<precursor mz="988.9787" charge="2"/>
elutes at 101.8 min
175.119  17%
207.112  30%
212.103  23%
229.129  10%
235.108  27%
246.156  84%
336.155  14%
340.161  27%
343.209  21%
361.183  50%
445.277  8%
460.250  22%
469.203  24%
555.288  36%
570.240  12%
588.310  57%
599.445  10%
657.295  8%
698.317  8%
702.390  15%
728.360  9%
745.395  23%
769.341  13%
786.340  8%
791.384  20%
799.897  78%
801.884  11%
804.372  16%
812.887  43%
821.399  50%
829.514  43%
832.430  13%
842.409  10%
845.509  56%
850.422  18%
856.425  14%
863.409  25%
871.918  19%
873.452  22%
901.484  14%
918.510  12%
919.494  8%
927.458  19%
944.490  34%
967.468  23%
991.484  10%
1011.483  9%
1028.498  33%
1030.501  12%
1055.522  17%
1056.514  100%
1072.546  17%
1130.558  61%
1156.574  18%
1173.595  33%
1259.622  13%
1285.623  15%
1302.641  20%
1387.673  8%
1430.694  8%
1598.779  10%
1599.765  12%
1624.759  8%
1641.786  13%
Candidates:
  SFTPNQETQAQR(cit)QVDAR - moderate, 65%
  SFTPNQETQAQRQ(deam)VDAR - very low, 30%
The site of the modification is ambiguous.
Taxon: Homo sapiens
Precursor neutral mass: 1975.943 Da
Fragment assignments for the first candidate:
| m/z | ion |
|---|---|
| 175.119 | y1 |
| 246.156 | y2 |
| 361.183 | y3 |
| 460.250 | y4 |
| 588.310 | y5 |
| 745.395 | y6 |
| 873.452 | y7 |
| 944.490 | y8 |
| 1072.546 | y9 |
| 1173.595 | y10 |
| 1302.641 | y11 |
| 1430.694 | y12 |
| 1641.786 | y14 |
| 821.399 | y14++ |
| 871.918 | y15++ |
| 235.108 | b2 |
| 336.155 | b3 |
| 229.129 | y2-NH3 |
| 728.360 | y6-NH3 |
| 856.425 | y7-NH3 |
| 927.458 | y8-NH3 |
| 1055.522 | y9-NH3 |
| 1156.574 | y10-NH3 |
| 1624.759 | y14-NH3 |
| 812.887 | y14-NH3++ |
| 863.409 | y15-NH3++ |
| 657.295 | b6-H2O |
| 786.340 | b7-H2O |
| 207.112 | a2 |
| 212.103 | PN internal |
| 340.161 | PNQ internal |
| 469.203 | PNQE internal |

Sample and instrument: Sample organism: Homo sapiens. Sample conditions: material: peripheral blood mononuclear cell nuclear extract; treatment: none (nuclear proteome); extract: nuclear extract, FASP digest; method: label-free, SAX fractionation; fraction: SAX pH 11. MS/MS fragmentation: HCD.